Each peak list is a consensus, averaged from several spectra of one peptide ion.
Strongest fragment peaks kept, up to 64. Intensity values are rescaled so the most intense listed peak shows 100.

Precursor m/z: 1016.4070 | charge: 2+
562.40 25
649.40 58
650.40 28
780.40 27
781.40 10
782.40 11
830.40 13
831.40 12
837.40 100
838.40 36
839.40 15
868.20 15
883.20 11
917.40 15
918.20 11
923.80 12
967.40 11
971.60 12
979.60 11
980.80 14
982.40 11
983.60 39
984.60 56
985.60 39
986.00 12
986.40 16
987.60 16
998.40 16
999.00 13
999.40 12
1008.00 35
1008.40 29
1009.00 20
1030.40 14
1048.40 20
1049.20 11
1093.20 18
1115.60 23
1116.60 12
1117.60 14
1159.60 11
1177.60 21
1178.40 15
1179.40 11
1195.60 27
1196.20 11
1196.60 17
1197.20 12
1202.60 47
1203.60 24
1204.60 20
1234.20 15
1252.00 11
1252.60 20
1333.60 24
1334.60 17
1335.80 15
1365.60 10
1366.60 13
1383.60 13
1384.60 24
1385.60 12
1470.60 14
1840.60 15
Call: GEYADYMSMFGMSNC[+57.0215]IR
Est. probability: 99%
Explained intensity: 55%
Bond coverage: 8 of 16
Residues the ladder does not order: G1-Y6, N14-R17
Peak annotations:
562.40 25 y4
649.40 58 y5
650.40 28 y5 M+1
780.40 27 y6
781.40 10 y6 M+1
782.40 11 unknown
830.40 13 b7
831.40 12 unknown
837.40 100 y7
838.40 36 y7 M+1
839.40 15 unknown
868.20 15 unknown
883.20 11 unknown
917.40 15 b8
918.20 11 unknown
923.80 12 unknown
967.40 11 unknown
971.60 12 unknown
979.60 11 unknown
980.80 14 unknown
982.40 11 unknown
983.60 39 unknown
984.60 56 y8
985.60 39 y8 M+1
986.00 12 unknown
986.40 16 unknown
987.60 16 unknown
998.40 16 unknown
999.00 13 unknown
999.40 12 unknown
1008.00 35 unknown
1008.40 29 unknown
1009.00 20 unknown
1030.40 14 b9-H2O
1048.40 20 b9
1049.20 11 unknown
1093.20 18 unknown
1115.60 23 y9
1116.60 12 y9 M+1
1117.60 14 unknown
1159.60 11 unknown
1177.60 21 b10-H2O
1178.40 15 b10-H2O M+1
1179.40 11 unknown
1195.60 27 b10
1196.20 11 unknown
1196.60 17 unknown
1197.20 12 unknown
1202.60 47 y10
1203.60 24 y10 M+1
1204.60 20 unknown
1234.20 15 unknown
1252.00 11 unknown
1252.60 20 b11
1333.60 24 y11
1334.60 17 y11 M+1
1335.80 15 unknown
1365.60 10 b12-H2O
1366.60 13 unknown
1383.60 13 b12
1384.60 24 unknown
1385.60 12 unknown
1470.60 14 b13
1840.60 15 unknown

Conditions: Sample organism: Danio rerio. Frag. method: CID. Fragments were measured at unit resolution, so match them within 0.5 m/z.